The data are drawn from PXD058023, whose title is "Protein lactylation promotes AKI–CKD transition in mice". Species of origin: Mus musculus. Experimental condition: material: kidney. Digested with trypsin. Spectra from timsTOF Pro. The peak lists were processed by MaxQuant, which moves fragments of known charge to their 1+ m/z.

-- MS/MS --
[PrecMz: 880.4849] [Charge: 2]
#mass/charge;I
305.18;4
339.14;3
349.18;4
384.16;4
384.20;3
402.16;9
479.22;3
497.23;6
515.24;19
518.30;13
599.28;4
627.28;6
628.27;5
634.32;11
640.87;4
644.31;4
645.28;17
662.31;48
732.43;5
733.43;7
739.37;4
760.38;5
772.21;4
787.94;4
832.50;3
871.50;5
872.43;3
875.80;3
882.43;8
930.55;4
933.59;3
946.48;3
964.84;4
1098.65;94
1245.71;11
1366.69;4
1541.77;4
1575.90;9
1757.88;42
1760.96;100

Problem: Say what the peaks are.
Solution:
m/z 305.18: y3 +ASK
m/z 518.30: y5 +NV
m/z 732.43: y6 +K[hydroxyisobutyryl]
m/z 930.55: y8 +VV
m/z 1098.65: y10 +PA
m/z 1245.71: y11 +F
m/z 787.94: y14++ +SEL
m/z 402.16: b4
m/z 515.24: b5 +L
m/z 662.31: b6 +F
m/z 384.16: b4-H2O
m/z 497.23: b5-H2O
m/z 644.31: b6-H2O
m/z 645.28: b6-NH3
m/z 634.32: a6

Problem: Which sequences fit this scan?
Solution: NASELFPAVVK[hydroxyisobutyryl]NVASK
Chance of being right: 0.90